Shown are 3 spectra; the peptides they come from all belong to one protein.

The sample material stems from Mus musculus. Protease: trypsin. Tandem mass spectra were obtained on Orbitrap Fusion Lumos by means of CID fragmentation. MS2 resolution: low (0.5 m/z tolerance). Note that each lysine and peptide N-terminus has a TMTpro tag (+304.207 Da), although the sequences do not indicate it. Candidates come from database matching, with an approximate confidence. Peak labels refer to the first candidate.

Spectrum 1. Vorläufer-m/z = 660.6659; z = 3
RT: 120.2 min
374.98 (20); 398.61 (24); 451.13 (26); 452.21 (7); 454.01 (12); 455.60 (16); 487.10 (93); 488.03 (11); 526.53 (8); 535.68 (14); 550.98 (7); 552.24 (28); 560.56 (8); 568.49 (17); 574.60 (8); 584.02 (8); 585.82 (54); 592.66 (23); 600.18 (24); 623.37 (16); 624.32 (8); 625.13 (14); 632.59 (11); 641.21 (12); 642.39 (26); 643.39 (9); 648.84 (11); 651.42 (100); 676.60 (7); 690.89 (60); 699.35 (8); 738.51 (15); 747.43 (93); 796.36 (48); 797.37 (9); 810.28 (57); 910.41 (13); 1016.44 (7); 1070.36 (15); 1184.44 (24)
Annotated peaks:
| m/z | ion |
|---|---|
| 487.10 | y4 |
| 600.18 | y5 +L |
| 699.35 | y6 +V |
| 796.36 | y7 +P |
| 398.61 | y7++ |
| 910.41 | y8 +N |
| 455.60 | y8++ |
| 585.82 | y10++ +PY |
| 810.28 | b5 |
| 1070.36 | b7 +PY |
| 535.68 | b7++ |
| 1184.44 | b8 +N |
| 592.66 | b8++ |
| 641.21 | b9++ +P |
| 690.89 | b10++ +V |
| 747.43 | b11++ +L |
| 526.53 | b7-H2O++ |
| 738.51 | b11-H2O++ |
| 488.03 | y4 iso1 |
| 797.37 | y7 iso1 |
Best candidate: GM[+15.9949]DADPYNPVLPTNR
Est. probability: 0.99
Runners-up: none

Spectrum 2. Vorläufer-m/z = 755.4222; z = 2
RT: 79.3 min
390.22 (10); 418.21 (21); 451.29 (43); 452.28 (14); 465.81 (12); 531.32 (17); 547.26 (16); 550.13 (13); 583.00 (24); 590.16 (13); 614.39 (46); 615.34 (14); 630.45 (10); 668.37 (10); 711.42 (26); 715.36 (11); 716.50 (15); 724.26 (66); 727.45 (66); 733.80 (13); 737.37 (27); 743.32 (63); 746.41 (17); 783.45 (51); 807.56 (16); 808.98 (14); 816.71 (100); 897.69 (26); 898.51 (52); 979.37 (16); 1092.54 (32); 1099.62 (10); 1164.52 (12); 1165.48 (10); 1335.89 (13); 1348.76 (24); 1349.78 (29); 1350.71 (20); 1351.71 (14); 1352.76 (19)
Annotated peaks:
| m/z | ion |
|---|---|
| 727.45 | y5 |
| 979.37 | y7 +HD |
| 1092.54 | y8 +L |
| 418.21 | b1 +I |
| 531.32 | b2 +L |
| 668.37 | b3 +H |
| 783.45 | b4 +D |
| 465.81 | b5++ +F |
| 390.22 | a1 |
| 547.26 | b6++ or y8++ |
| 746.41 | p-H2O++ |
Best candidate: ILHDFYIER
Est. probability: 0.99
Runners-up: none

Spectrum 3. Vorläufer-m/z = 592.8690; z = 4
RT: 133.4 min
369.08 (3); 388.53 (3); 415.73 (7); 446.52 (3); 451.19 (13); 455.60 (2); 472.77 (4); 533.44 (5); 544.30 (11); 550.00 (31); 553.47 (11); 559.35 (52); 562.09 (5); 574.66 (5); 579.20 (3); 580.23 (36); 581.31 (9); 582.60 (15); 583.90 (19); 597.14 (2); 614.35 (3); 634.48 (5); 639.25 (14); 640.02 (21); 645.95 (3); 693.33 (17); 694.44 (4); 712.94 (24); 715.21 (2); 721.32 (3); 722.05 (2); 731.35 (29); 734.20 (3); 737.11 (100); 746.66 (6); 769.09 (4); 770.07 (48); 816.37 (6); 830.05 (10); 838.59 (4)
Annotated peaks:
| m/z | ion |
|---|---|
| 451.19 | y1 +K |
| 580.23 | y2 +E |
| 693.33 | y3 +L |
| 816.37 | y11++ |
| 639.25 | b6++ |
| 712.94 | b7++ +F |
| 770.07 | b8++ +N |
| 838.59 | b9++ +H |
| 559.35 | b9+++ |
| 581.31 | y2 iso1 |
| 694.44 | y3 iso1 |
Best candidate: KLTNVLFNHLEK
Est. probability: 0.99
Runners-up: none

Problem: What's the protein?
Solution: RNA polymerase II-associated protein 3 (Rpap3, Q9D706).

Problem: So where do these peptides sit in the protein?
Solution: GMDADPYNPVLPTNR (160-174), ILHDFYIER (592-600), KLTNVLFNHLEK (632-643).

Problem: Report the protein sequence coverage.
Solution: In residues: 36 of 660, or 5%.